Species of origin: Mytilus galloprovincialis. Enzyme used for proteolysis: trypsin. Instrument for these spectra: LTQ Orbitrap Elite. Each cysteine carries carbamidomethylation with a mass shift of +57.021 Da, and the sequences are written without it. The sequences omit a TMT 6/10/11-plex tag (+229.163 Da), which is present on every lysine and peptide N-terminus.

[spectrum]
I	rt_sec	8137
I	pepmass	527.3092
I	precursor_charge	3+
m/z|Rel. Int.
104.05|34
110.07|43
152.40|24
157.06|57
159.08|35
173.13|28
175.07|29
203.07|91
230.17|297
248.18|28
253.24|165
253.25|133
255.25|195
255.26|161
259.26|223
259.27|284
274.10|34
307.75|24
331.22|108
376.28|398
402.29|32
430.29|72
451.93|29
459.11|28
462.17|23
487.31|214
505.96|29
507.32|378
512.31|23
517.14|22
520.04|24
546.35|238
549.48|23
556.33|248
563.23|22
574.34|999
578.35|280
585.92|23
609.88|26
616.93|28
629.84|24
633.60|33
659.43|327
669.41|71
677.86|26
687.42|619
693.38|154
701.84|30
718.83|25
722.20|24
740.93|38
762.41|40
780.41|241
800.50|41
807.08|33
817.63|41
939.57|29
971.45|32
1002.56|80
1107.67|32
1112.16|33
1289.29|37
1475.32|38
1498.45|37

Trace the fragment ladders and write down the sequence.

The precursor's neutral mass is 1578.906 Da, given m/z 527.3092 and charge 3+.

Take water plus a proton (19.018) as the start and read the y series from the C-terminus:
y1 376.28: +357.26 = K(+229.16)
y2 507.32: +131.04 = M
y3 578.35: +71.03 = A
y4 693.38: +115.03 = D
y5 780.41: +87.03 = S
MH+ minus the last y ion: 799.50 = residues left unassigned

The b ions, taken from the N-terminus, build up from a proton (1.007):
b1 331.22: +330.21 = T with the terminal +229.16
b2 430.29: +99.07 = V
b3 487.31: +57.02 = G
b4 574.34: +87.03 = S
b5 687.42: +113.08 = L/I
b6 800.50: +113.08 = L/I
b8 1002.56: +202.06 = a gap that may be A + M, or D + S (this step gives no order)
Spacing between the final b ion and MH+ minus water: 559.34 = residues left unassigned

The matched peptide reads TVGSLISDAMK and has a calculated mass of 1578.906 Da. Note that the steps do not separate L from I.

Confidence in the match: 99%
Fragment assignments:
| m/z | ion |
|---|---|
| 574.34 | b4 |
| 687.42 | b5 |
| 376.28 | y1 |
| 507.32 | y2 |
| 659.43 | a5 |
| 230.17 | tag ion |
| 578.35 | y3 |
| 556.33 | b4-H2O |
| 780.41 | y5 |
| 546.35 | a4 |
| 487.31 | b3 |
| 693.38 | y4 |
| 331.22 | b1 |
| 203.07 | int SD |
| 1002.56 | b8 |
| 430.29 | b2 |
| 669.41 | b5-H2O |
| 800.50 | b6 |
| 762.41 | y5-H2O |
| 104.05 | immonium M |
| 274.10 | int SDA |
| 402.29 | a2 |
| 175.07 | int SD-CO |